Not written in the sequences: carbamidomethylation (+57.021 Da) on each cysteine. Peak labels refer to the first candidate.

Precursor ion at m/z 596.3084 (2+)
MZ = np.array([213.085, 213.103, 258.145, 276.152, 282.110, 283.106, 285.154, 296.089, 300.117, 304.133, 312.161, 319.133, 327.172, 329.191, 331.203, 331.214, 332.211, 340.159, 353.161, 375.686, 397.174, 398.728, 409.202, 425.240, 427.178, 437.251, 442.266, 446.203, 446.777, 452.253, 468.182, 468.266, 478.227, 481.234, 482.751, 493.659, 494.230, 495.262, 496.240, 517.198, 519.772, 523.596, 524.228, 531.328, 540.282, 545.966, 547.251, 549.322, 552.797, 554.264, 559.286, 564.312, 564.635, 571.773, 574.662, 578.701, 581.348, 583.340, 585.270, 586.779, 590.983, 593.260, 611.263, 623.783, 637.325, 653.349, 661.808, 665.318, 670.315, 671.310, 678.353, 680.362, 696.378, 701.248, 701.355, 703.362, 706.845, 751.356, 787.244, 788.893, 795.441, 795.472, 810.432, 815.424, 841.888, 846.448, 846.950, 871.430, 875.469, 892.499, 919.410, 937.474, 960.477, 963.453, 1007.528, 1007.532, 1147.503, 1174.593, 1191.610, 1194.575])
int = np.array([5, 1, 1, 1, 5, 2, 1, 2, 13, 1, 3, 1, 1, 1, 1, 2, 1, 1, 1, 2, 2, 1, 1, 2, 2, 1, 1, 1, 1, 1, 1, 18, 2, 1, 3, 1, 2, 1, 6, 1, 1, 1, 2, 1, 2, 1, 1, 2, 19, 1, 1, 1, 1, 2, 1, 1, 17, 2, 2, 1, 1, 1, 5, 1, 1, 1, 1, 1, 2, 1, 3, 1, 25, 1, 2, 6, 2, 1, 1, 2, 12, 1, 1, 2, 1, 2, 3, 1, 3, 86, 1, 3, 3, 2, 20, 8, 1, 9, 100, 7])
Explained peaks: 331.214 y3+ +VGR | 468.266 y4+ +H | 581.348 y5+ +I | 696.378 y6+ +D | 795.441 y7+ +V | 892.499 y8+ +P | 1007.528 y9+ +D | 552.797 y10++ +P | 300.117 b3+ +SPD | 397.174 b4+ +P | 496.240 b5+ +V | 611.263 b6+ +D | 960.477 b9+ +IHV | 875.469 y8-NH3+ | 495.262 y9-H2O++ | 282.110 b3-H2O+ | 478.227 b5-H2O+ | 593.260 b6-H2O+ | 1191.610 parent+ | 213.085 PD internal | 425.240 PVDI internal | 427.178 DPVD internal
Best match: SPDPVDIHVGR (confident, 99%)
Elemental formula: C51H82N16O17
Share of listed intensity explained: 71%
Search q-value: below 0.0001
Source protein: HipB-family transcriptional regulator (CCNA_02755, A0A0H3CBD7)
Protein positions: 6-16
Residues whose order the peaks leave open: G10-R11

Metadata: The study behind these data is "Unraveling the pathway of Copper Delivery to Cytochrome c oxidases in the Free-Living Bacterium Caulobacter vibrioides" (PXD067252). Derived from Caulobacter vibrioides NA1000. Sample details: strain: NA1000; material: whole cells. Proteolysis: trypsin. Acquired on timsTOF Pro.